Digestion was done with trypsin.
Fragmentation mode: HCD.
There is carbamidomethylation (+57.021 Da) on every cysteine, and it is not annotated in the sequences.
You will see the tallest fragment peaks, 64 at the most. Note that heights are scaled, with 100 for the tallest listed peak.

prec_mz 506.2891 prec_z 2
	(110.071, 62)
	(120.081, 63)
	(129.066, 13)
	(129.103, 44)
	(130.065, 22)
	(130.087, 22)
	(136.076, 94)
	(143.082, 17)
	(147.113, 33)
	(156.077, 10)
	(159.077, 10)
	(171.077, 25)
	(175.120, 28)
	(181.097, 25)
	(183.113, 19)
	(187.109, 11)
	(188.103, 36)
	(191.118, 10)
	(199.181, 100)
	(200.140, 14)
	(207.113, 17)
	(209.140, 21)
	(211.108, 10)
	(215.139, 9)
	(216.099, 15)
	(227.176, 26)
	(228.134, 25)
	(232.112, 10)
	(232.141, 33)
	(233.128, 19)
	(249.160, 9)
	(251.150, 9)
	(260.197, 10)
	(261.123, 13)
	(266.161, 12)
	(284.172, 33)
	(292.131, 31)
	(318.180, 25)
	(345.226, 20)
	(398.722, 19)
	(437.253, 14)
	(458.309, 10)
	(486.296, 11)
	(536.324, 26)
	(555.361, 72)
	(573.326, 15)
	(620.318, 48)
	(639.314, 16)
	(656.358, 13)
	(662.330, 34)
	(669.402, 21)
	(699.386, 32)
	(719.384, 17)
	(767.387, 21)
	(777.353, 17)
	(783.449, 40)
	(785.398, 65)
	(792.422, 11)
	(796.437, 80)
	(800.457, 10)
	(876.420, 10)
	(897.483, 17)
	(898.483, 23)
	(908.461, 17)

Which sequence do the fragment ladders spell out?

Precursor m/z 506.2891, charge 2+, neutral mass 1010.564 Da.

With water plus a proton (19.018) as the starting point, the y ladder from the C-terminus reads:
y1 147.113: +128.095 = K
y2 284.172: +137.059 = H
y 656.358: +372.186 = a gap, not read here
y 785.398: +129.040 = E
y 898.483: +113.085 = L/I
End of the y ladder to MH+: 113.09 = L/I

Reading, N- to C-terminus: LLE<372.186>HK (unresolved stretches are given as masses). Read L as L or I.

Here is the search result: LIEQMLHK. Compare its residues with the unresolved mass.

372.186 = QML (calculated 372.183)
Its calculated mass is 1010.558 Da, and the precursor gives 1010.564.

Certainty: confident
Explained peaks:
147.113	y1
284.172	y2
656.358	y5
785.398	y6
898.483	y7
227.176	b2
129.103	y1-18
130.087	y1-17
266.161	y2-18
767.387	y6-18
199.181	a2
110.071	H immonium